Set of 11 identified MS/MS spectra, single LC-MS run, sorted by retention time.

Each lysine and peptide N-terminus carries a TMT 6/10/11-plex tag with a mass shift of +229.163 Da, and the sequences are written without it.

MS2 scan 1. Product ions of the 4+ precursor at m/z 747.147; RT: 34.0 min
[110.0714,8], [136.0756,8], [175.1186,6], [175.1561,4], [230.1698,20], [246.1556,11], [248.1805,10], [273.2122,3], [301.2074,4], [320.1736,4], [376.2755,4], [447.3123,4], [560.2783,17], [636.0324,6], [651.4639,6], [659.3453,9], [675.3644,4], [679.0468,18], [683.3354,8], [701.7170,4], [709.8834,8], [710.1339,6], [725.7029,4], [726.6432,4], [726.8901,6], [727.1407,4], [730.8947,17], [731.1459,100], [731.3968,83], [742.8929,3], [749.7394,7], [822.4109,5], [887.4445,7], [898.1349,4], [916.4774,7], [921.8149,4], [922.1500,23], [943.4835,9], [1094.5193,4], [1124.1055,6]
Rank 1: AM[Oxidation]QYPDENEKKENEEAK 0.90
Calculated monoisotopic mass: 2984.5572 Da
Protein: 26S proteasome regulatory subunit RPN3, putative (PF3D7_1338100, A0A5K1K9F3)
Protein's organism: Plasmodium falciparum
What each peak is:
731.1459,p-CH4SO 4+
731.3968,p-CH4SO 4+ M+1
230.1698,whole tag
679.0468,y11 3+
136.0756,imm. Y
887.4445,b6-CH4SO
749.7394,y13 3+
1124.1055,y13 2+
636.0324,y10 3+
447.3123,y2
376.2755,y1
301.2074,b1
675.3644,b4-CH4SO
742.8929,p-NH3 4+
273.2122,a1

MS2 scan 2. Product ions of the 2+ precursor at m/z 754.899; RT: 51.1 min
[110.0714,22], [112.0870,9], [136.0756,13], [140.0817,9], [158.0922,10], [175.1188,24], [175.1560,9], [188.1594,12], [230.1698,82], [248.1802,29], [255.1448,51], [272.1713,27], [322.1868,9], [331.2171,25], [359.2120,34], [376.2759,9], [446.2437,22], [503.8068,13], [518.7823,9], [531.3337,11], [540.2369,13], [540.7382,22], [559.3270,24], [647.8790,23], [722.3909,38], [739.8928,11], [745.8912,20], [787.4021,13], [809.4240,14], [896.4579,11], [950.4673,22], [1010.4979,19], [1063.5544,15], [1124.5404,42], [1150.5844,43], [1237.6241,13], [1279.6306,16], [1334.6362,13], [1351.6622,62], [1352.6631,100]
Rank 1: ESLYSSNNLPR 0.99
Calculated monoisotopic mass: 1507.7834 Da
Protein: RAVE complex protein Rav1 C-terminal domain-containing protein (PF3D7_0804500, A0A143ZZV5)
Protein's organism: Plasmodium falciparum
What each peak is:
230.1698,whole tag
255.1448,y2-NH3
1150.5844,y10
1124.5404,b8
722.3909,b4
359.2120,b1
272.1713,y2
331.2171,a1
559.3270,b3
175.1188,y1
446.2437,b2
950.4673,y8
745.8912,p-H2O 2+
1010.4979,b7
1063.5544,y9
809.4240,b5
787.4021,y7
1237.6241,b9
136.0756,imm. Y
896.4579,b6
531.3337,a3
158.0922,y1-NH3
112.0870,imm. R-NH3

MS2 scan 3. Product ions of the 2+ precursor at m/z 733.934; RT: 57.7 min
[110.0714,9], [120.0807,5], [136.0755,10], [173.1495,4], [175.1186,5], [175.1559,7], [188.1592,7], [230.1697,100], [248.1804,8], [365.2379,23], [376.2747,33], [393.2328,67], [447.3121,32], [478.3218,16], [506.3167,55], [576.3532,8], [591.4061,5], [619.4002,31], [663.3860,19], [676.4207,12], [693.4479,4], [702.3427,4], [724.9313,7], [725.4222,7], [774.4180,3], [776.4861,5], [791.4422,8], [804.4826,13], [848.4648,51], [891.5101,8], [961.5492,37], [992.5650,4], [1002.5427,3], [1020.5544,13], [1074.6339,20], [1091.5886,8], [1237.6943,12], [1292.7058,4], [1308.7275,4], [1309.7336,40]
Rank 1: YIIGQSEAK 0.99
Calculated monoisotopic mass: 1465.8546 Da
Protein: ATP-dependent protease ATPase subunit ClpY (PF3D7_0907400, Q8I377)
Protein's organism: Plasmodium falciparum
What each peak is:
230.1697,whole tag
393.2328,b1
506.3167,b2
848.4648,y6
961.5492,y7
376.2747,y1
447.3121,y2
619.4002,b3
365.2379,a1
1074.6339,y8
663.3860,y4
478.3218,a2
804.4826,b5
1020.5544,b7
676.4207,b4
136.0755,imm. Y
891.5101,b6
576.3532,y3
791.4422,y5
1091.5886,b8
725.4222,p-NH3 2+
724.9313,p-H2O 2+
776.4861,a5
591.4061,a3
992.5650,a7
774.4180,y5-NH3
1002.5427,b7-H2O

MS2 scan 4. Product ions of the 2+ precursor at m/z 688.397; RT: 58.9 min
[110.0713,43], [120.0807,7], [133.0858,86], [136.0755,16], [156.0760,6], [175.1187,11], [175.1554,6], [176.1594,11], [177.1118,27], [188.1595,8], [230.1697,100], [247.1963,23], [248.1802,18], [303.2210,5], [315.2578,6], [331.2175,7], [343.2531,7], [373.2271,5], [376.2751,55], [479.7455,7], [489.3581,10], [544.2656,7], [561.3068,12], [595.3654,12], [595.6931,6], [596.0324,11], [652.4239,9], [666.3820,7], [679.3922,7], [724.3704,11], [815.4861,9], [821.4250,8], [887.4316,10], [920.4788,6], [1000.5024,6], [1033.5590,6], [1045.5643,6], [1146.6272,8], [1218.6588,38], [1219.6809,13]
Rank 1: TTEYYLK 0.98
Calculated monoisotopic mass: 1374.7801 Da
Protein: High molecular weight rhoptry protein 2 (RhopH2, Q8I060)
Protein's organism: Plasmodium falciparum
What each peak is:
230.1697,whole tag
376.2751,y1
136.0755,imm. Y
561.3068,b3
724.3704,b4
887.4316,b5
489.3581,y2
815.4861,y4
652.4239,y3
679.3922,p-H2O 2+
331.2175,b1
1045.5643,y6
303.2210,a1

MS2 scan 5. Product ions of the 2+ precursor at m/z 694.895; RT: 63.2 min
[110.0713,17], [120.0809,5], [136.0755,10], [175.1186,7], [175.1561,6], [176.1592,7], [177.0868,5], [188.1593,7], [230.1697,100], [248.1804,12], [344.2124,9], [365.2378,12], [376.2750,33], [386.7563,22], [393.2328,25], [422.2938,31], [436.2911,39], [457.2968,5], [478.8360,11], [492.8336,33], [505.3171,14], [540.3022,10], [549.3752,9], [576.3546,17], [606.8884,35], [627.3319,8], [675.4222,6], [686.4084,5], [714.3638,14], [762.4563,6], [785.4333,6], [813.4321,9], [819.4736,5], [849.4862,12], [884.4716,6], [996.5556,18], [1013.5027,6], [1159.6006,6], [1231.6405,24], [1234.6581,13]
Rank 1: YFSSVAEK 0.99
Calculated monoisotopic mass: 1387.7753 Da
Protein: 60S ribosomal protein L27a, putative (PF3D7_0618300, C6KT23)
Protein's organism: Plasmodium falciparum
What each peak is:
230.1697,whole tag
376.2750,y1
393.2328,b1
996.5556,y7
576.3546,y3
714.3638,b4
505.3171,y2
849.4862,y6
365.2378,a1
136.0755,imm. Y
540.3022,b2
813.4321,b5
627.3319,b3
675.4222,y4
884.4716,b6
762.4563,y5
1013.5027,b7
785.4333,a5
120.0809,imm. F

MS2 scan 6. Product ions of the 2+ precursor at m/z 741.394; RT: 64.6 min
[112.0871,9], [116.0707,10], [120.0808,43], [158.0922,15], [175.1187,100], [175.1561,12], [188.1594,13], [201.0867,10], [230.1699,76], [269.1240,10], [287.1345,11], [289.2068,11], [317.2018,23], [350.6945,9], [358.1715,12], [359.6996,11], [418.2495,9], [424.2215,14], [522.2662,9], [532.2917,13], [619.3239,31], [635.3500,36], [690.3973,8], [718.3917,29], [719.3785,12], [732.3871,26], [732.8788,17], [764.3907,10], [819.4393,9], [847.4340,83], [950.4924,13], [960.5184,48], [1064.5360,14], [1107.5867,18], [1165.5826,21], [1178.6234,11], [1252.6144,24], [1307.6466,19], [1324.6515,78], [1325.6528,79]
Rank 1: STNSVELFAER 0.99
Calculated monoisotopic mass: 1480.7725 Da
Protein: 40S ribosomal protein S3 (PF3D7_1465900, Q8IKH8)
Protein's organism: Plasmodium falciparum
What each peak is:
175.1187,y1
847.4340,b6
230.1699,whole tag
960.5184,b7
120.0808,imm. F
635.3500,y5
619.3239,b4
718.3917,b5
732.3871,p-H2O 2+
317.2018,b1
1165.5826,y10
1107.5867,b8
732.8788,p-NH3 2+
158.0922,y1-NH3
1064.5360,y9
950.4924,y8
532.2917,b3
358.1715,y3-NH3
1178.6234,b9
289.2068,a1
287.1345,y2-NH3
201.0867,internal AE
764.3907,y6
418.2495,b2
522.2662,y4
112.0871,imm. R-NH3
819.4393,a6
690.3973,a5

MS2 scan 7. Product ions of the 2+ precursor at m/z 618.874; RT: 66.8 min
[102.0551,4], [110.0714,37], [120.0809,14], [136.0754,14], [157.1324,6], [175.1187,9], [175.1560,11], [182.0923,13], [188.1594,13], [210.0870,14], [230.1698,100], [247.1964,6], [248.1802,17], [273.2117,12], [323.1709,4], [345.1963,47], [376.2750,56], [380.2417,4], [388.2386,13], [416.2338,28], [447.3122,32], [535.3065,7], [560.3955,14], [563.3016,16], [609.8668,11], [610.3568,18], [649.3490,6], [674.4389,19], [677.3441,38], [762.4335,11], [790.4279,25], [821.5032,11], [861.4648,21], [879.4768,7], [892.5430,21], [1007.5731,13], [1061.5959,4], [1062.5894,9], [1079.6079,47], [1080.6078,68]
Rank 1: DAFNLAK 0.99
Calculated monoisotopic mass: 1235.7280 Da
Protein: 26S protease regulatory subunit 6A, putative (PF3D7_1130400, Q8II60)
Protein's organism: Plasmodium falciparum
What each peak is:
230.1698,whole tag
376.2750,y1
345.1963,b1
677.3441,b4
447.3122,y2
416.2338,b2
790.4279,b5
861.4648,b6
892.5430,y6
674.4389,y4
610.3568,p-NH3 2+
563.3016,b3
560.3955,y3
120.0809,imm. F
388.2386,a2
762.4335,a5
821.5032,y5
609.8668,p-H2O 2+
535.3065,a3
649.3490,a4

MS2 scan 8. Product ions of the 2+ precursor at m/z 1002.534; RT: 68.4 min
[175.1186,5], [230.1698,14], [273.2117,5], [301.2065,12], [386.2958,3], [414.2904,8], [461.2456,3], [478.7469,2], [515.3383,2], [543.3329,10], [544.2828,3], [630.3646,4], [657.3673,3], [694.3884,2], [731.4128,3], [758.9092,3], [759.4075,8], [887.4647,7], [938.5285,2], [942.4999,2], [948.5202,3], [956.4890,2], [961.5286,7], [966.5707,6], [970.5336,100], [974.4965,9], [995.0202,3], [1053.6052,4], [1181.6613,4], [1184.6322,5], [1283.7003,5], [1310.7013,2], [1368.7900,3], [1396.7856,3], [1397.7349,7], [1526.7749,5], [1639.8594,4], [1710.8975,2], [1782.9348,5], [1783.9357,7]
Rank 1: ALESEQSPIVIM[Oxidation]ATNR 0.99
Calculated monoisotopic mass: 2003.0560 Da
What each peak is:
970.5336,p-CH4SO 2+
230.1698,whole tag
301.2065,b1
543.3329,b3
974.4965,b7
759.4075,b5
414.2904,b2
1397.7349,y13-CH4SO
887.4647,b6
966.5707,y9-CH4SO
273.2117,a1
1184.6322,b9
1283.7003,b10
1526.7749,y14-CH4SO
175.1186,y1
1181.6613,y11-CH4SO
1639.8594,y15-CH4SO
1053.6052,y10-CH4SO
630.3646,b4
544.2828,y5-CH4SO
1396.7856,b11
461.2456,y4
731.4128,a5
1368.7900,a11
657.3673,y6-CH4SO
386.2958,a2
956.4890,b7-H2O
515.3383,a3
1310.7013,y12-CH4SO

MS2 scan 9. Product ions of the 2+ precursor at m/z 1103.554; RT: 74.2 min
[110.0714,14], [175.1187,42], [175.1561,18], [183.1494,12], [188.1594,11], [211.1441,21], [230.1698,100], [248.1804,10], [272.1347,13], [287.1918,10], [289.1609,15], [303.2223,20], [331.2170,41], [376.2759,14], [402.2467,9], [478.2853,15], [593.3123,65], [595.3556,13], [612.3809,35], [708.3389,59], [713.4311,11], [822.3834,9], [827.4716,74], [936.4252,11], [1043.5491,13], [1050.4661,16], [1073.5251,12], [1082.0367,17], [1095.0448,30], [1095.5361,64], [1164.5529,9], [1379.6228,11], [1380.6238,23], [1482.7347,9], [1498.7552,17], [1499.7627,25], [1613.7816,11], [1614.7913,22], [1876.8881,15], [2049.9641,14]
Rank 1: TFDDNNNLTDNTPLINR 0.99
Calculated monoisotopic mass: 2205.0865 Da
Protein: DNA topoisomerase 2 (TopoII, Q7Z2D0)
Protein's organism: Plasmodium falciparum
What each peak is:
230.1698,whole tag
827.4716,y7
593.3123,b3
708.3389,b4
175.1187,y1
331.2170,b1
612.3809,y5
1095.0448,p-NH3 2+
1499.7627,y13 M+1
211.1441,internal PL
303.2223,a1
1498.7552,y13
1050.4661,b7
478.2853,b2
289.1609,y2
272.1347,y2-NH3
595.3556,y5-NH3
1043.5491,y9
183.1494,internal PL-CO
1613.7816,y14
1379.6228,b10
936.4252,b6
713.4311,y6
822.3834,b5
402.2467,y3

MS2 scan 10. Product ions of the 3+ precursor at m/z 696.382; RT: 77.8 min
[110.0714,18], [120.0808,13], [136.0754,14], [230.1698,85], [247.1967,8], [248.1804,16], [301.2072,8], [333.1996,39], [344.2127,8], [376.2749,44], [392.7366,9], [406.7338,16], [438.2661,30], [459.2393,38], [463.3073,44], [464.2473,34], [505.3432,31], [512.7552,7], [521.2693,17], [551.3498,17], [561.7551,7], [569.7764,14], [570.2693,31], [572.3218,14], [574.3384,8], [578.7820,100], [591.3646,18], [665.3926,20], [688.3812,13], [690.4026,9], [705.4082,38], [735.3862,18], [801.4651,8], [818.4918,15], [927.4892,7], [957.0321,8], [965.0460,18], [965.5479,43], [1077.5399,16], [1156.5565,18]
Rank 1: AHLNFDNDLLNQSK 0.99
Calculated monoisotopic mass: 2086.1213 Da
Protein: Protein phosphatase PPM8, putative (PF3D7_1135100, Q8II13)
Protein's organism: Plasmodium falciparum
What each peak is:
578.7820,b8 2+
230.1698,whole tag
463.3073,y2
376.2749,y1
333.1996,b4 2+
705.4082,y4
464.2473,b6 2+
570.2693,b8-NH3 2+
438.2661,b2
665.3926,b4
1156.5565,b8
110.0714,imm. H
591.3646,y3
551.3498,b3
521.2693,b7 2+
406.7338,b5 2+
818.4918,y5
569.7764,b8-H2O 2+
120.0808,imm. F
688.3812,y4-NH3
801.4651,y5-NH3
574.3384,y3-NH3
301.2072,b1
512.7552,b7-NH3 2+
927.4892,b6

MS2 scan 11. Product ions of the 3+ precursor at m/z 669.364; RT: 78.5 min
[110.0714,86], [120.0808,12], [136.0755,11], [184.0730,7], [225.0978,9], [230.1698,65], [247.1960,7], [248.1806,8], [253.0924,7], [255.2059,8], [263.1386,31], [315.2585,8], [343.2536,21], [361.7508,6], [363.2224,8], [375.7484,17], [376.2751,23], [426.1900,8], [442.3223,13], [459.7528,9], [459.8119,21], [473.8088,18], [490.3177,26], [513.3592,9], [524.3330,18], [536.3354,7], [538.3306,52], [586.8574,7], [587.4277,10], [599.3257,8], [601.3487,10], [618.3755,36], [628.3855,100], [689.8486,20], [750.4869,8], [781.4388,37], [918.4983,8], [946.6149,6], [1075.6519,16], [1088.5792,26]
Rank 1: LVADPFTDHYQNK 0.99
Calculated monoisotopic mass: 2005.0675 Da
Protein: RNA-binding protein musashi, putative (PF3D7_0916700, Q8I2Y5)
Protein's organism: Plasmodium falciparum
What each peak is:
628.3855,b4
110.0714,imm. H
230.1698,whole tag
781.4388,y4
618.3755,y3
490.3177,y2
1088.5792,b8
376.2751,y1
343.2536,b1
689.8486,y9 2+
442.3223,b2
120.0808,imm. F
136.0755,imm. Y
601.3487,y3-NH3
459.7528,y5 2+
225.0978,internal DH-CO
513.3592,b3
918.4983,y5
315.2585,a1
253.0924,internal DH

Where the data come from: The sample was prepared from Plasmodium falciparum. Schizont-stage infected erythrocytes purified, lysed; streptavidin pull-down of biotinylated proteins, on-bead trypsin digestion, TMT6plex labelling and pooling; nanoLC C18 (HSS T3), Q Exactive Plus, positive DDA. Sample details: material: schizont-infected erythrocytes; genotype: PfAIP-2xFKBP-GFP with mCherry-FRB-BirA* ligase; extract: streptavidin enrichment of biotinylated proteins; method: TMT labelling, nanoLC-MS/MS Q Exactive Plus, positive DDA; mixed samples: rapalog-treated and untreated. enzyme=trypsin.